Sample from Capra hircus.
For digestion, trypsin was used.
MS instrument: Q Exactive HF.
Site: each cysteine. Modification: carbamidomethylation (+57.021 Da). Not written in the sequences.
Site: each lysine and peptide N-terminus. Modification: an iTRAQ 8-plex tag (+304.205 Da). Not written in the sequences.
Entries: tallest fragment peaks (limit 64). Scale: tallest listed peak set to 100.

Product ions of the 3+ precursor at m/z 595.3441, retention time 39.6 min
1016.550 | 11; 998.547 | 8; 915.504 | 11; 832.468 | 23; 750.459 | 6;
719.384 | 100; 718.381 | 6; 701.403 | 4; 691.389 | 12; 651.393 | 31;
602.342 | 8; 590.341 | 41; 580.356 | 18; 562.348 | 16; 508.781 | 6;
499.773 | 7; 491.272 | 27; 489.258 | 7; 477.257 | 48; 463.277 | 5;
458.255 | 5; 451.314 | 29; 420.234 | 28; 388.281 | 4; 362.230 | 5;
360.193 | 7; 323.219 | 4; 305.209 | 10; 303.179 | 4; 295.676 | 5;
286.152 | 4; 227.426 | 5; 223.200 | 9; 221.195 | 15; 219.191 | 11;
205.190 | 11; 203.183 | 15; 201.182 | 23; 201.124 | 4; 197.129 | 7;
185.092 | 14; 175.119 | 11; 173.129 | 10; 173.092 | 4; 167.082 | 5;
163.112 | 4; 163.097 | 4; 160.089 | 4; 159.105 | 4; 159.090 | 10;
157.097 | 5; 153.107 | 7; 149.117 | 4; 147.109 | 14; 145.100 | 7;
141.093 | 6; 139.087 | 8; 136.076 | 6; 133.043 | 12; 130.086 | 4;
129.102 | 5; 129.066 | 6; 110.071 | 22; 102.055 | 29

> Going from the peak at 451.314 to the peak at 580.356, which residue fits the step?
The difference is 129.042, which corresponds to glutamate (E), residue mass 129.043.

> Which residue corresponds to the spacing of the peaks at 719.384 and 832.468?
Here the gap is 113.084, a match for leucine or isoleucine (L/I) with its residue mass of 113.084.

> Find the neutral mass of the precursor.
It comes to 1783.010 Da, via (m/z − 1.00728) × 3.

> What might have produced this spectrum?
GDLELTTVAEK
Match probability: 99%

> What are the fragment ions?
102.055 imm. E, 305.209 cleaved tag, 362.230 b1, 451.314 y1, 477.257 b2, 562.348 a3, 580.356 y2, 590.341 b3, 651.393 y3, 691.389 a4, 719.384 b4, 750.459 y4, 832.468 b5, 915.504 b6-H2O, 1016.550 b7-H2O